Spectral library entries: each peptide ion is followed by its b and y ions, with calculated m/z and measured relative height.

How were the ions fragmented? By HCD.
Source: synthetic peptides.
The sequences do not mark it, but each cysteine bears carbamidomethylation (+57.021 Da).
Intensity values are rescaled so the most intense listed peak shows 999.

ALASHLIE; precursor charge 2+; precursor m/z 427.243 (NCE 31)
148.060; 824 <y1+> | 185.128; 999 <b2+> | 261.145; 100 <y2+> | 480.257; 450 <b5+> | 511.287; 350 <y4+> | 593.341; 599 <b6+> | 598.320; 250 <y5+> | 669.357; 849 <y6+> | 782.441; 100 <y7+>

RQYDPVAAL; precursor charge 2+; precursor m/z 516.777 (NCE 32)
132.102; 360 <y1+> | 203.139; 410 <y2+> | 274.176; 50 <y3+> | 282.132; 60 <b4++> | 285.167; 10 <b2+> | 330.659; 360 <b5++> | 380.193; 100 <b6++> | 415.711; 80 <b7++> | 448.230; 30 <b3+> | 451.230; 30 <b8++>
563.257; 999 <b4+> | 660.310; 659 <b5+> | 759.378; 719 <b6+> | 830.416; 769 <b7+> | 901.453; 260 <b8+>

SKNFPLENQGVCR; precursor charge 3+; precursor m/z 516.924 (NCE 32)
175.119; 150 <y1+> | 216.134; 130 <b2+> | 217.613; 10 <y3++> | 287.653; 120 <b5++> | 330.177; 60 <b3+> | 335.150; 330 <y2+> | 344.195; 10 <b6++> | 434.218; 170 <y3+> | 477.246; 340 <b4+> | 491.239; 999 <y4+>
536.764; 110 <y9++> | 558.278; 20 <b10++> | 574.298; 140 <b5+> | 619.298; 260 <y5+> | 687.382; 120 <b6+> | 733.341; 390 <y6+> | 816.425; 90 <b7+> | 862.384; 230 <y7+> | 930.468; 10 <b8+> | 975.468; 60 <y8+>
1072.520; 20 <y9+>

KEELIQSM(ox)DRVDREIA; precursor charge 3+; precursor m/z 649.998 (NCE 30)
258.145; 111 <b2+> | 387.187; 74 <b3+> | 429.743; 185 <y7++> | 488.283; 185 <y4+> | 500.271; 74 <b4+> | 604.290; 148 <y10++> | 613.356; 74 <b5+> | 668.320; 333 <y11++> | 724.862; 407 <y12++> | 781.404; 370 <y13++>
845.925; 888 <y14++> | 858.479; 37 <y7+> | 910.446; 999 <y15++>

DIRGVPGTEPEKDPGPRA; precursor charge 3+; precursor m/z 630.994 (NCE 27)
370.706; 21 <y7++> | 398.719; 21 <b8++> | 483.754; 291 <y9++> | 497.283; 999 <y5+> | 541.309; 104 <b5+> | 612.310; 42 <y6+> | 640.336; 125 <b12++> | 675.836; 21 <y13++> | 695.383; 21 <b7+> | 697.849; 958 <b13++>
740.405; 42 <y7+> | 796.431; 62 <b8+> | 925.474; 250 <b9+> | 966.500; 104 <y9+>

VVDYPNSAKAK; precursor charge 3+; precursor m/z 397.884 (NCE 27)
147.113; 100 <y1+> | 199.144; 190 <b2+> | 218.150; 50 <y2+> | 309.682; 10 <y6++> | 314.171; 70 <b3+> | 346.245; 40 <y3+> | 358.208; 999 <y7++> | 417.282; 50 <y4+> | 439.740; 270 <y8++> | 477.234; 10 <b4+>
497.254; 180 <y9++> | 504.314; 140 <y5+> | 546.788; 140 <y10++> | 618.357; 190 <y6+> | 715.410; 969 <y7+> | 878.473; 50 <y8+> | 993.500; 40 <y9+>

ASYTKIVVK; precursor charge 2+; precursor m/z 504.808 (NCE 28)
147.113; 509 <y1+> | 159.076; 250 <b2+> | 246.181; 210 <y2+> | 322.140; 30 <b3+> | 344.242; 40 <y6++> | 345.250; 100 <y3+> | 382.221; 20 <b7++> | 423.187; 120 <b4+> | 425.773; 839 <y7++> | 458.334; 140 <y4+>
469.289; 999 <y8++> | 551.282; 50 <b5+> | 586.429; 280 <y5+> | 664.366; 190 <b6+> | 687.476; 779 <y6+> | 763.435; 430 <b7+> | 850.540; 549 <y7+> | 862.503; 260 <b8+> | 937.572; 120 <y8+>

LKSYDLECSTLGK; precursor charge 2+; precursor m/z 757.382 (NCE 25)
204.134; 154 <y2+> | 242.186; 538 <b2+> | 329.218; 77 <b3+> | 607.309; 154 <b5+> | 665.329; 154 <y6+> | 700.840; 384 <y12++> | 794.371; 154 <y7+> | 907.455; 230 <y8+> | 1022.482; 154 <y9+> | 1185.546; 154 <y10+>
1272.578; 999 <y11+> | 1310.630; 77 <b11+>

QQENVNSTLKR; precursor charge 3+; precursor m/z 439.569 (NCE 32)
175.119; 490 <y1+> | 208.653; 30 <y3++> | 257.124; 50 <b2+> | 259.176; 100 <y4++> | 302.692; 270 <y5++> | 303.214; 260 <y2+> | 359.714; 430 <y6++> | 386.167; 20 <b3+> | 409.248; 270 <y7++> | 416.298; 500 <y3+>
466.270; 230 <y8++> | 500.210; 90 <b4+> | 517.346; 529 <y4+> | 530.791; 190 <y9++> | 571.794; 10 <b10++> | 594.820; 10 <y10++> | 599.278; 30 <b5+> | 604.378; 999 <y5+> | 718.421; 929 <y6+> | 817.489; 140 <y7+>
931.532; 30 <y8+>

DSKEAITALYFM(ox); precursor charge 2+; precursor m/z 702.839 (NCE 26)
166.053; 529 <y1+> | 313.122; 999 <y2+> | 331.161; 10 <b3+> | 408.709; 30 <b8++> | 460.204; 40 <b4+> | 465.251; 80 <b9++> | 476.185; 390 <y3+> | 531.241; 90 <b5+> | 546.782; 40 <b10++> | 589.269; 130 <y4+>
620.316; 10 <b11++> | 644.325; 210 <b6+> | 645.326; 40 <y11++> | 660.306; 80 <y5+> | 745.373; 80 <b7+> | 761.354; 140 <y6+> | 816.410; 150 <b8+> | 874.438; 30 <y7+> | 929.494; 260 <b9+> | 1092.557; 190 <b10+>
1239.626; 50 <b11+>

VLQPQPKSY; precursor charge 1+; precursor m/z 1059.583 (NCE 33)
213.160; 100 <b2+> | 269.113; 10 <y2+> | 341.218; 280 <b3+> | 397.208; 70 <y3+> | 438.271; 50 <b4+> | 494.261; 999 <y4+> | 566.330; 70 <b5+> | 622.320; 30 <y5+> | 663.382; 10 <b6+> | 719.372; 599 <y6+>
878.509; 60 <b8+> | 960.515; 20 <y8+>

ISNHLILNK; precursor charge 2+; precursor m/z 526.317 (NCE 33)
147.113; 539 <y1+> | 201.123; 110 <b2+> | 261.156; 599 <y2+> | 369.237; 250 <y6++> | 374.240; 350 <y3+> | 426.259; 210 <y7++> | 452.225; 629 <b4+> | 469.775; 599 <y8++> | 487.324; 300 <y4+> | 565.309; 999 <b5+>
600.408; 300 <y5+> | 678.393; 779 <b6+> | 737.467; 220 <y6+> | 791.477; 170 <b7+> | 851.510; 160 <y7+> | 905.520; 60 <b8+> | 938.542; 260 <y8+>

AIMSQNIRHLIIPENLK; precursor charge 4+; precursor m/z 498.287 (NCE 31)
147.113; 120 <y1+> | 185.128; 240 <b2+> | 260.197; 60 <y2+> | 300.671; 120 <y5++> | 357.213; 30 <y6++> | 374.240; 120 <y3+> | 503.282; 50 <y4+> | 526.277; 80 <b9++> | 529.982; 10 <y13+++> | 558.993; 160 <y14+++>
582.819; 80 <b10++> | 600.335; 999 <y5+> | 602.673; 500 <y15+++> | 616.877; 80 <y10++> | 639.361; 20 <b11++> | 640.368; 40 <y16+++> | 673.419; 30 <y11++> | 713.419; 300 <y6+> | 794.470; 110 <y13++> | 826.503; 170 <y7+>
837.986; 330 <y14++> | 903.506; 20 <y15++> | 914.488; 10 <b8+> | 939.587; 30 <y8+> | 1076.646; 80 <y9+>

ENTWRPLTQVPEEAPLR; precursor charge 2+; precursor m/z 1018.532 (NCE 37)
175.119; 639 <y1+> | 244.093; 220 <b2+> | 288.203; 40 <y2+> | 345.140; 210 <b3+> | 385.256; 240 <y3+> | 456.293; 939 <y4+> | 563.786; 30 <b9++> | 585.336; 350 <y5+> | 613.320; 30 <b10++> | 687.321; 350 <b5+>
753.425; 70 <y13++> | 811.431; 579 <y7+> | 846.465; 60 <y14++> | 896.989; 40 <y15++> | 910.499; 180 <y8+> | 954.010; 210 <y16++> | 998.505; 40 <b8+> | 1038.558; 120 <y9+> | 1126.564; 130 <b9+> | 1139.605; 180 <y10+>
1225.632; 230 <b10+> | 1252.690; 50 <y11+> | 1349.742; 999 <y12+> | 1451.728; 150 <b12+> | 1580.770; 270 <b13+> | 1651.807; 80 <b14+> | 1861.944; 50 <b16+>